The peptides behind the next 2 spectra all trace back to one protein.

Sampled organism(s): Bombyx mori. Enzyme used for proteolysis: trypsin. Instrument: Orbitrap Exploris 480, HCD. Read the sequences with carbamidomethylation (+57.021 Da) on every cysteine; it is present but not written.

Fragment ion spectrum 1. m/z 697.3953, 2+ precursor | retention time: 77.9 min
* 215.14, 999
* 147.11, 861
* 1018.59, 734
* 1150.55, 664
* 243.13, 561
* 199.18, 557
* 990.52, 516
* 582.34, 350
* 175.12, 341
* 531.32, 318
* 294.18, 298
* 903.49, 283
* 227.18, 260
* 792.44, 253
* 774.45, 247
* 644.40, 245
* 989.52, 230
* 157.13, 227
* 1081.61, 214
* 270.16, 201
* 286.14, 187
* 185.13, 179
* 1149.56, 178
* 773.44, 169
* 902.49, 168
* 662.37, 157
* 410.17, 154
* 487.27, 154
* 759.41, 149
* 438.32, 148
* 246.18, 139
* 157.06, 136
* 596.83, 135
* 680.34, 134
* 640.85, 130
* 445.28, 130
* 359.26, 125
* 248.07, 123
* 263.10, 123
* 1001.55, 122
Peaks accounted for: y1 = 147.11 | a2 = 157.13 | b2 = 185.13 | y2 = 294.18 | y10-NH3(2+) = 596.83 | y11(2+) = 640.85 | b7 = 759.41 | b9 = 1001.55 | y9 = 1081.61
Suggested sequence: LAQGFNKLEVFK
Confidence in the match: secure

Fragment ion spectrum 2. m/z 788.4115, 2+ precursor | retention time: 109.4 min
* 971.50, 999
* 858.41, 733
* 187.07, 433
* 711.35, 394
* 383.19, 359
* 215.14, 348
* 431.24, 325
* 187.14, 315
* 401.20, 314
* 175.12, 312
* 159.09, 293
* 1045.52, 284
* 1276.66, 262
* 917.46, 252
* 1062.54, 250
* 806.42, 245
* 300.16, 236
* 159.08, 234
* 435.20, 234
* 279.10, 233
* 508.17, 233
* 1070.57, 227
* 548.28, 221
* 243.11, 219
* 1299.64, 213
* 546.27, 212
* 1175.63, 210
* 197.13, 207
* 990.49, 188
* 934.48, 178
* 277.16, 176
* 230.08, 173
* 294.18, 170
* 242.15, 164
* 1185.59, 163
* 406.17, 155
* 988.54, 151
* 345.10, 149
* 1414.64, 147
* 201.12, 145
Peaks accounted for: a2 = 159.08 | b2 = 187.07 | y2-NH3 = 277.16 | y2 = 294.18 | b3 = 300.16 | b4-H2O = 383.19 | b4 = 401.20 | y3 = 431.24 | y4 = 546.27 | y6 = 806.42 | y7 = 934.48 | y8-NH3 = 1045.52 | y8 = 1062.54 | y9 = 1175.63
Suggested sequence: GEITLQQFLDHFK
Confidence in the match: secure

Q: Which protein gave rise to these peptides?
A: E1 ubiquitin-activating enzyme (A0A8R2AJ07).

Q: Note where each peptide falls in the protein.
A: LAQGFNKLEVFK (903-914), GEITLQQFLDHFK (953-965).

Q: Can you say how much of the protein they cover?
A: The protein has 1043 residues and they cover 25 of them (2%).